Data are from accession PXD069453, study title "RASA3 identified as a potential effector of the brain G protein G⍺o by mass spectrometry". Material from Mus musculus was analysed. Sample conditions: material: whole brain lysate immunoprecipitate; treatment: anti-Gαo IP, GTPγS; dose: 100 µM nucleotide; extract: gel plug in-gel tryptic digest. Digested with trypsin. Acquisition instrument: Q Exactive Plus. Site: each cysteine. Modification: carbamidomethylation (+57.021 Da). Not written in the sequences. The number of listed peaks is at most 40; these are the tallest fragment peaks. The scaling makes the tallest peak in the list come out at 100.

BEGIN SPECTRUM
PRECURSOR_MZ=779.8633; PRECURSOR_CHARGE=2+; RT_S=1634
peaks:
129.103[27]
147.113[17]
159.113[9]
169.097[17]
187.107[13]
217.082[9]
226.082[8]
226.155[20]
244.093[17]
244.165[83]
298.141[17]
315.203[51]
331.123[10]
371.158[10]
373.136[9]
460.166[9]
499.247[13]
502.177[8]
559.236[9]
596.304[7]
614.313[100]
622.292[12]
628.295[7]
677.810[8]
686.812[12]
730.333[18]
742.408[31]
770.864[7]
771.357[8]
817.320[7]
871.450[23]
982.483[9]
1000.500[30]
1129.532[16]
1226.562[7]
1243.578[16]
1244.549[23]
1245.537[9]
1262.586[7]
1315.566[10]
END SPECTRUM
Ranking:
  VSENEEEKPSDAPK (0.99)
Mods: none; Molecular formula: C64H103N17O28; Bonds covered: 11 of 13; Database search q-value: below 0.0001; From protein: [F-actin]-monooxygenase MICAL3 (Mical3, Q8CJ19); Location: 1130-1143; Taxon: Mus musculus; Order not fixed by the main ion series: P9-D11
Annotated peaks: 129.10 -> y1-H2O, 147.11 -> y1, 159.11 -> a2, 169.10 -> b2-H2O, 187.11 -> b2, 217.08 -> SE internal, 226.08 -> EN-H2O internal, 226.16 -> y2-H2O, 244.09 -> EN internal, 244.17 -> y2, 298.14 -> b3-H2O, 315.20 -> y3, 331.12 -> SEN internal, 371.16 -> PSDA internal, 373.14 -> ENE internal, 460.17 -> SENE internal, 499.25 -> y5-H2O, 502.18 -> ENEE internal, 559.24 -> b5, 596.30 -> y6-H2O, 614.31 -> y6, 622.29 -> y11^2, 677.81 -> y12-H2O^2, 686.81 -> y12^2, 730.33 -> y13^2, 742.41 -> y7, 770.86 -> prec-H2O^2, 771.36 -> prec-NH3^2, 817.32 -> b7, 871.45 -> y8, 982.48 -> y9-H2O, 1000.50 -> y9, 1129.53 -> y10, 1226.56 -> y11-NH3, 1243.58 -> y11, 1315.57 -> b12